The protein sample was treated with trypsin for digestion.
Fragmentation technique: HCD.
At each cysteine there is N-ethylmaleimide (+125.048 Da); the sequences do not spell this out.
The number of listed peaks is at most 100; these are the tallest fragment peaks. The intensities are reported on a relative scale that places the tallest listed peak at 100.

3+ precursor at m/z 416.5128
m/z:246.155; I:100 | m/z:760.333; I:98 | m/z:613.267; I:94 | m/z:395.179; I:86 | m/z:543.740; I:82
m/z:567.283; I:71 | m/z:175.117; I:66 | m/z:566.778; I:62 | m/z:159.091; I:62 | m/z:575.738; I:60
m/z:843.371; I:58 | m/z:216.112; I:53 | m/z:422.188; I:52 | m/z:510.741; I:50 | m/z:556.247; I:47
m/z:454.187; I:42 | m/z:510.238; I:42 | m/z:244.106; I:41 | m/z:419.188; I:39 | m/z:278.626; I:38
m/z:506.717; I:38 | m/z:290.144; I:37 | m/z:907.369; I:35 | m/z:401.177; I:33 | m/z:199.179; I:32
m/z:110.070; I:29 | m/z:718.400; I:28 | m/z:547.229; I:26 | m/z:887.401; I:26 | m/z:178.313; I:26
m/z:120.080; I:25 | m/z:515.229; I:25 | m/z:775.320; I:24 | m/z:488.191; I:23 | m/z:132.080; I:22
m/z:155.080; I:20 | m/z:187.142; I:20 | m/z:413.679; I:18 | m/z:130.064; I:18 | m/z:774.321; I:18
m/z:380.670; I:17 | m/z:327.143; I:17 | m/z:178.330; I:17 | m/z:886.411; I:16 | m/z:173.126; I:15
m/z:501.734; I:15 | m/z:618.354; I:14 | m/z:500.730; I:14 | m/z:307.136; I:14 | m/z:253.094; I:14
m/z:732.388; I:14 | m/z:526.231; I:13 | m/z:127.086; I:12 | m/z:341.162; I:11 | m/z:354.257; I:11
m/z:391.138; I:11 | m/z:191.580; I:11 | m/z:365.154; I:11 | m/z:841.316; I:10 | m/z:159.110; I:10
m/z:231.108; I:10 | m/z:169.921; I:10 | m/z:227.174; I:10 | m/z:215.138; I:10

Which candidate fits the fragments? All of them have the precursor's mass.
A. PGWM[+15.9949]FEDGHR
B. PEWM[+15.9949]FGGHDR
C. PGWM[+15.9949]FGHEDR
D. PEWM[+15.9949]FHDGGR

C fits best. Looking at matched b and y ions, we get 12 for A, 3 for B, 16 for C and 2 for D.

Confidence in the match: 98%
Peak assignments:
| m/z | ion |
|---|---|
| 175.117 | y1 |
| 290.144 | y2 |
| 419.188 | y3 |
| 556.247 | y4 |
| 278.626 | y4(2+) |
| 613.267 | y5 |
| 307.136 | y5(2+) |
| 760.333 | y6 |
| 380.670 | y6(2+) |
| 907.369 | y7 |
| 454.187 | y7(2+) |
| 547.229 | y8(2+) |
| 365.154 | y8(3+) |
| 575.738 | y9(2+) |
| 155.080 | b2 |
| 341.162 | b3 |
| 488.191 | b4 |
| 401.177 | y3-H2O |
| 843.371 | y7-CH4SO |
| 422.188 | y7-CH4SO(2+) |
| 515.229 | y8-CH4SO(2+) |
| 543.740 | y9-CH4SO(2+) |
| 127.086 | a2 |
| 395.179 | precursor-CH4SO(3+) |
| 216.112 | internal-GW-CO |
| 244.106 | internal-GW |
| 391.138 | internal-GWM[+15.9949] |
| 110.070 | H immonium |
| 120.080 | F immonium |
| 159.091 | W immonium |